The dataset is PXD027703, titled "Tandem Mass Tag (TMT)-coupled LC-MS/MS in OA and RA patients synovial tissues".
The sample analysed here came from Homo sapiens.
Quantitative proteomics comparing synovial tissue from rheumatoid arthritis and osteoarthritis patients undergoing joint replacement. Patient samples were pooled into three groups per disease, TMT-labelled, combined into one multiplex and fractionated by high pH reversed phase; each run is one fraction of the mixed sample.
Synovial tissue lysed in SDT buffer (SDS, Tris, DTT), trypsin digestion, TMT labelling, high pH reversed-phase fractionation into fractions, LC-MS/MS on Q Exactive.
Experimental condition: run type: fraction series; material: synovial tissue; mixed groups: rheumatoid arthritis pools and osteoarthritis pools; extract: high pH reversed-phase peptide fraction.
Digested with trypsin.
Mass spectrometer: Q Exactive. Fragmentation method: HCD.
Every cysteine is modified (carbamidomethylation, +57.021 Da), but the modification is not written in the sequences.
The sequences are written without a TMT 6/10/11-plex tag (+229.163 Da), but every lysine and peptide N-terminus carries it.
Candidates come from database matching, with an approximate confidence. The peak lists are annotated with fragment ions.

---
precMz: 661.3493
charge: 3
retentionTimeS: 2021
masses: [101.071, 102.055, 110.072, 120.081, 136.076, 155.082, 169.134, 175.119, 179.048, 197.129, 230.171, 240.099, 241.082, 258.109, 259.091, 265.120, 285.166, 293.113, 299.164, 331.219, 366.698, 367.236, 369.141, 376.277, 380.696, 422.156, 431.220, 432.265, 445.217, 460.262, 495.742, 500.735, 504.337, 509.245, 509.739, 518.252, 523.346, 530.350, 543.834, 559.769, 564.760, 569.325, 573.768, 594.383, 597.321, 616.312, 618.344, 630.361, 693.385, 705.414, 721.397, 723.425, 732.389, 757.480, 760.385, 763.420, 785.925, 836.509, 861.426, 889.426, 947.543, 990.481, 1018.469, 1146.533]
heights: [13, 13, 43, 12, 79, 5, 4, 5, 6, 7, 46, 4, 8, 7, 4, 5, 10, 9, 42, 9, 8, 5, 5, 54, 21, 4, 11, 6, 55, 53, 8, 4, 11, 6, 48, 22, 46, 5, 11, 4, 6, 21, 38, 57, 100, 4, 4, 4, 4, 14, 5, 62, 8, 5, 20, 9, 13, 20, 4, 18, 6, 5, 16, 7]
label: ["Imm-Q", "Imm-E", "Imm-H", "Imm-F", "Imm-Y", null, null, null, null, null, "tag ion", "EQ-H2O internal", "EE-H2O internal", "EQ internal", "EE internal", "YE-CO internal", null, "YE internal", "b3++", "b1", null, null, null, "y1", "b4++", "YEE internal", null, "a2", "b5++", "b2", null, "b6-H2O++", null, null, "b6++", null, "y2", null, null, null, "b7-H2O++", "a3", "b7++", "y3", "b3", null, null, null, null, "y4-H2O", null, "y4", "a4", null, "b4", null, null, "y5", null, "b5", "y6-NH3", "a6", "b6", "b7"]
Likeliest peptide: TEHYEEQIEAFK [secure, 99%]
Modifications: only the fixed ones | Calculated monoisotopic mass: 1981.0199 Da | Error: +3.1 ppm | Matched intensity: 84% | Observed mass: 1981.026 Da